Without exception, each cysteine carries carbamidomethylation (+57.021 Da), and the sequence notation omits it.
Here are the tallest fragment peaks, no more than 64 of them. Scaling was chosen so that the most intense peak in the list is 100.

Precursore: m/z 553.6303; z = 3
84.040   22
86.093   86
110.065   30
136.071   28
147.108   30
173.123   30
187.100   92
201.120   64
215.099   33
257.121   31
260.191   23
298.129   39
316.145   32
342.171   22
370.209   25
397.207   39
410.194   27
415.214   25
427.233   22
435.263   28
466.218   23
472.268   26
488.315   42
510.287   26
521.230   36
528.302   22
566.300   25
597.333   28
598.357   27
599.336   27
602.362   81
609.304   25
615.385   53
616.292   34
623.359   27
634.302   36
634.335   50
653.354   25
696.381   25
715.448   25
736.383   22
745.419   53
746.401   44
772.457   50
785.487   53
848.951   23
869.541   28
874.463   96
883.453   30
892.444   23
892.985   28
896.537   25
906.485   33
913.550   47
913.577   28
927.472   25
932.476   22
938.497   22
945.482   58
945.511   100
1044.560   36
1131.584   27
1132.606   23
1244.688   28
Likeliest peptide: DVTVLSVAEEQDLLK, probability 99%
Modifications: none
Precursor error: -5.0 ppm
Matched intensity: 29%
Backbone bonds with an ion: 9 of 14
Source protein: Zinc finger protein 638 (ZNF638, Q14966)
Position in protein: 1662-1676
Protein's organism: Homo sapiens
Residues whose order the peaks leave open: D1-V2, E10-Q11, D12-K15
Peak identities:
215.099 b(2)
316.145 b(3)
397.207 b(4)-H2O
415.214 b(4)
488.315 y(4)
510.287 b(5)-H2O
528.302 b(5)
566.300 y(10)(2+)
597.333 b(6)-H2O
598.357 y(5)-H2O
599.336 y(5)-NH3
696.381 b(7)-H2O
745.419 y(6)
874.463 y(7)
927.472 y(8)-H2O
945.482 y(8)
1044.560 y(9)
1131.584 y(10)
1244.688 y(11)

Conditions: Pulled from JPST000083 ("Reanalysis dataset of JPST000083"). The sample is from Homo sapiens. Experimental condition: strain: 414C2 induced pluripotent stem cell line; material: cells. Peptides were produced with trypsin as the protease. Acquired on TripleTOF 5600.